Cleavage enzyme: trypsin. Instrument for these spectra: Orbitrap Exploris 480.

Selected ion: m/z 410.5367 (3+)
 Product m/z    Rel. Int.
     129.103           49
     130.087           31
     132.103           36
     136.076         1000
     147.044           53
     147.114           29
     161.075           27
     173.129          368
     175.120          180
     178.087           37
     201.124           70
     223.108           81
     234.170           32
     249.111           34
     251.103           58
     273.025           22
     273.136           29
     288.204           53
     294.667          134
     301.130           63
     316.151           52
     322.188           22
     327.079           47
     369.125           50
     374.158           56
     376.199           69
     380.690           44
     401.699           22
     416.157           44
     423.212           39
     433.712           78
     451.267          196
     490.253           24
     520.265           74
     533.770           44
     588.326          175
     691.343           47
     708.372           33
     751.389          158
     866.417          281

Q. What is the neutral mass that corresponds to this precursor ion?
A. 1228.588 Da. Working: subtract the proton mass 1.00728 from the m/z, then multiply by 3.

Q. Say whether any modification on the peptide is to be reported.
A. No, none to report.

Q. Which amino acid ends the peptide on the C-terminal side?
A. That is arginine (R).

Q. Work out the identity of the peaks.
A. imm(Y) 136.076, int. SI-CO 173.129, y1 175.120, int. SI 201.124, a2 223.108, b2 251.103, int. YH-CO 273.136, y2 288.204, y4++ 294.667, int. YH 301.130, int. SID 316.151, y5++ 376.199, int. DYH 416.157, y6++ 433.712, y3 451.267, y7++ 490.253, y8++ 533.770, y4 588.326, y5 751.389, y6 866.417

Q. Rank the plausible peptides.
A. YSIDYHYIR (99%)

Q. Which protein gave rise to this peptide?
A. Coenzyme F420 hydrogenase (CHLRE_11g468700v5, A0A2K3D865), residues 435 to 443.

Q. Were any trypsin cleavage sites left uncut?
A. It has none.